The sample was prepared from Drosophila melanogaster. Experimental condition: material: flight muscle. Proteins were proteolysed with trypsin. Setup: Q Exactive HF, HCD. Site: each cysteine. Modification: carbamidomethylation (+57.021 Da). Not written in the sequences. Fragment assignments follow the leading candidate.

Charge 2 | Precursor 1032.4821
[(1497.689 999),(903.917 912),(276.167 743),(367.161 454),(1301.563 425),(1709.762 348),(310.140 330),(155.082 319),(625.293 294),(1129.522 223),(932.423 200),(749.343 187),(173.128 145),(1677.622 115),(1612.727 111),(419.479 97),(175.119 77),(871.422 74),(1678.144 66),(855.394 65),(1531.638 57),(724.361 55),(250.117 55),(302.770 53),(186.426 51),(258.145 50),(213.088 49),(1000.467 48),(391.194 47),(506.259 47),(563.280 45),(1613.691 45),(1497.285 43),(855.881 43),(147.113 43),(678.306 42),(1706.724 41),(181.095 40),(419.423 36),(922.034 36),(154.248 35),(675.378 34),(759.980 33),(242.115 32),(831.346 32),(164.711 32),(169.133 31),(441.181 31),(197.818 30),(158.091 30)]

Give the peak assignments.
int GP = 155.082, y1-NH3 = 158.091, a2 = 173.128, y1 = 175.119, int PD = 213.088, b3 = 258.145, y2 = 276.167, int PPD = 310.140, int GPPD = 367.161, y3 = 391.194, int PPDPV = 506.259, int PPDPVG = 563.280, y5 = 625.293, y6 = 724.361, y13++ = 749.343, y15++ = 855.394, y7 = 871.422, y16++ = 903.917, y17++ = 932.423, y8 = 1000.467, y9 = 1129.522, y11 = 1301.563, y13 = 1497.689, y14 = 1612.727, y15 = 1709.762

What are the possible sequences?
1. SIGPPDPVGDEEFVSFDTR [0.99]

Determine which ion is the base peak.
That peak, m/z 1497.689, is y13: the last 13 residues (PVGDEEFVSFDTR), charge 1+.

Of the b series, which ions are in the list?
b3.